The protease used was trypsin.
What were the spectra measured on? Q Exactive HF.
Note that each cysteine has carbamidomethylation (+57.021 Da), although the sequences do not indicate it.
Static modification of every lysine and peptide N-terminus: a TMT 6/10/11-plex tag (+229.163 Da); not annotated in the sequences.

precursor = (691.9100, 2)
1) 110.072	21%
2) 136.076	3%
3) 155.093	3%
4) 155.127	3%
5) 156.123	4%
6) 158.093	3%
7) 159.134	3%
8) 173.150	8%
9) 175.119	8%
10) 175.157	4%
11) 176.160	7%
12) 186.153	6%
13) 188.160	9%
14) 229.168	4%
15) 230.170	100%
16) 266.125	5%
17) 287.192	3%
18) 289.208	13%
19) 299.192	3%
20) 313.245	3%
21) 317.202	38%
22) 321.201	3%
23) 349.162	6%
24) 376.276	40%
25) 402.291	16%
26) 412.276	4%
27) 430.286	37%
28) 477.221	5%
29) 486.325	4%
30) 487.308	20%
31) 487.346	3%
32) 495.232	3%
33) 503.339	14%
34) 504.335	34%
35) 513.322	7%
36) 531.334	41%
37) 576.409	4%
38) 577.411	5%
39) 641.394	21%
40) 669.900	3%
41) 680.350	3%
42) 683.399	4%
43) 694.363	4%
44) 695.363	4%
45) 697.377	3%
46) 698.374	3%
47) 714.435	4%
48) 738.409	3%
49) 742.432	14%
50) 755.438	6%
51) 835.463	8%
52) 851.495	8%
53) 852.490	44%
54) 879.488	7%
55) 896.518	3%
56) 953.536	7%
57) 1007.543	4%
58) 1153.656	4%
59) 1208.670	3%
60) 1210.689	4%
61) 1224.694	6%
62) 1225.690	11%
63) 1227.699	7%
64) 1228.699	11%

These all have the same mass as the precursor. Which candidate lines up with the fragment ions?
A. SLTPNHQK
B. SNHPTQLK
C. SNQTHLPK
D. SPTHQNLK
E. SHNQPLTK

A, which is SLTPNHQK. Ion types: b and y; matched: 12 for A, 3 for B, 3 for C, 3 for D and 3 for E.

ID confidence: very likely
Annotated peaks: 376.276 y1 +K | 504.335 y2 +Q | 641.394 y3 +H | 755.438 y4 +N | 852.490 y5 +P | 953.536 y6 +T | 317.202 b1 +S | 430.286 b2 +L | 531.334 b3 +T | 742.432 b5 +PN | 879.488 b6 +H | 1007.543 b7 +Q | 486.325 y2-H2O | 487.308 y2-NH3 | 738.409 y4-NH3 | 835.463 y5-NH3 | 412.276 b2-H2O | 513.322 b3-H2O | 289.208 a1 | 402.291 a2 | 503.339 a3 | 714.435 a5 | 851.495 a6 | 683.399 parent-NH3++ | 266.125 int. HQ | 349.162 int. PNH | 477.221 int. PNHQ | 110.072 imm. H | 230.170 intact tag